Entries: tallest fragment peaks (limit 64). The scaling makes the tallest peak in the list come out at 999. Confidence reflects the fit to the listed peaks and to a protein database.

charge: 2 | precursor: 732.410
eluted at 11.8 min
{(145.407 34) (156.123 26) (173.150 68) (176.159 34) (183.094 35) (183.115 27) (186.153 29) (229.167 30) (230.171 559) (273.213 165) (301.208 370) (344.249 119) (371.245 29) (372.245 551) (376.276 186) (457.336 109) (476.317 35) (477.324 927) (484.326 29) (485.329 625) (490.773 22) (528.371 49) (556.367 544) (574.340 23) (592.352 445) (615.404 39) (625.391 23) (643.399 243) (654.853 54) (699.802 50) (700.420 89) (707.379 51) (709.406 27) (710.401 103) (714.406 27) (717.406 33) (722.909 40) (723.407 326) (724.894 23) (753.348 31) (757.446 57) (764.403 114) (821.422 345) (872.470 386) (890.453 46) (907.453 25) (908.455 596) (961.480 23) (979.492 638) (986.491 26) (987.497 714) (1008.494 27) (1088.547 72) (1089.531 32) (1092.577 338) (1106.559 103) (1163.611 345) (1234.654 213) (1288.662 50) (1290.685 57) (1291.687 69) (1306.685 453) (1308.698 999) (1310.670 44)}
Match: [+229.1629]-AALASGGDDTK[+229.1629] (prob. 99%)
PTMs: a TMT 6/10/11-plex tag on the N-terminus and a TMT 6/10/11-plex tag on K11
Matched intensity: 76%
Residues whose order the peaks leave open: none
Explained peaks: [(477.324, "y(2)"), (987.497, "b(9)"), (979.492, "y(8)"), (485.329, "b(3)"), (908.455, "y(7)"), (230.171, "cleaved tag"), (372.245, "b(2)"), (556.367, "b(4)"), (592.352, "y(3)"), (872.470, "b(8)"), (301.208, "b(1)"), (1163.611, "y(10)"), (821.422, "y(6)"), (1092.577, "y(9)"), (723.407, "precursor-H2O 2+"), (643.399, "b(5)"), (376.276, "y(1)"), (273.213, "a(1)"), (344.249, "a(2)"), (764.403, "y(5)"), (457.336, "a(3)"), (700.420, "b(6)"), (1088.547, "b(10)"), (757.446, "b(7)"), (707.379, "y(4)"), (528.371, "a(4)"), (615.404, "a(5)"), (961.480, "y(8)-H2O"), (574.340, "y(3)-H2O"), (625.391, "b(5)-H2O")]

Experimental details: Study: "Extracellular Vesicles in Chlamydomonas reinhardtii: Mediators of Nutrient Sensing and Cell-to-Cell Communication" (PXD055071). This sample is of Chlamydomonas reinhardtii origin. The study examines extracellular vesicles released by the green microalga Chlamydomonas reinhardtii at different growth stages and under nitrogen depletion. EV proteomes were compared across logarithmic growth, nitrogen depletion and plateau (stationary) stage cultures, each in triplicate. Recorded for this sample: material: extracellular vesicles from culture medium. The digest was prepared with trypsin. MS instrument: Orbitrap Fusion | fragmentation: HCD.